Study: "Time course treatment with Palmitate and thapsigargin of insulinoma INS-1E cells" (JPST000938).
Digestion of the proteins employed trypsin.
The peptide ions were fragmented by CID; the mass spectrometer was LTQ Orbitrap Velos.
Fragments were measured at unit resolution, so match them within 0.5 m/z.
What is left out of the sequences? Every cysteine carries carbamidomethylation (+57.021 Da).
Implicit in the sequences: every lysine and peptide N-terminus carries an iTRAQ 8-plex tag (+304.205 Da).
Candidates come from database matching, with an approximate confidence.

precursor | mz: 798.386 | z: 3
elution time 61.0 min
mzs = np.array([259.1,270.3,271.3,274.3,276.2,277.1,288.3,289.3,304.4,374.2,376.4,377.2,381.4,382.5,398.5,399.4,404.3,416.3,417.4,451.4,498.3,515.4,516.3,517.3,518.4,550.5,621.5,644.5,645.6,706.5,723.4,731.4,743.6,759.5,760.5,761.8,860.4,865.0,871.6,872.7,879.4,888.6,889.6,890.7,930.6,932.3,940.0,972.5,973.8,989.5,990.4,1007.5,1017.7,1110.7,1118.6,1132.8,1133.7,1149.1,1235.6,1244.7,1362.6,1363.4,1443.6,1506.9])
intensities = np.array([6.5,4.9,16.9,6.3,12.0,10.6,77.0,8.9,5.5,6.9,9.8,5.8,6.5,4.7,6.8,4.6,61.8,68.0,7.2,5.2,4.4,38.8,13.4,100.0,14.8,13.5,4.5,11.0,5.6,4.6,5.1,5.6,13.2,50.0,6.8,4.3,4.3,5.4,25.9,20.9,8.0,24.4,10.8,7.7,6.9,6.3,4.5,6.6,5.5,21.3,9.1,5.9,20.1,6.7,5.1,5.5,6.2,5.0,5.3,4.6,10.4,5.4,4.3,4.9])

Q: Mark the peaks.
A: 270.3 (y2-H2O), 271.3 (y2-NH3), 288.3 (y2), 376.4 (a1), 404.3 (b1), 416.3 (y3), 417.4 (y3+i), 498.3 (y4-NH3), 515.4 (y4), 516.3 (y4+i), 517.3 (b2), 518.4 (b2+i), 644.5 (y5), 645.6 (y5+i), 743.6 (b4), 759.5 (y6), 760.5 (y6+i), 871.6 (b6), 888.6 (y7), 889.6 (y7+i), 940.0 (b14(2+)), 972.5 (b7), 989.5 (b15(2+)), 1017.7 (y8), 1132.8 (b8), 1244.7 (y10-NH3)

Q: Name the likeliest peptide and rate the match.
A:
- VLPEGATCDEEEDEVQLR, probability 0.99

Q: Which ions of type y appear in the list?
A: y2, y3, y4, y5, y6, y7 and y8.

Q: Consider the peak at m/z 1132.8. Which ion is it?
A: The ion b8 accounts for m/z 1132.8: the first 8 residues (VLPEGATC), charge 1+.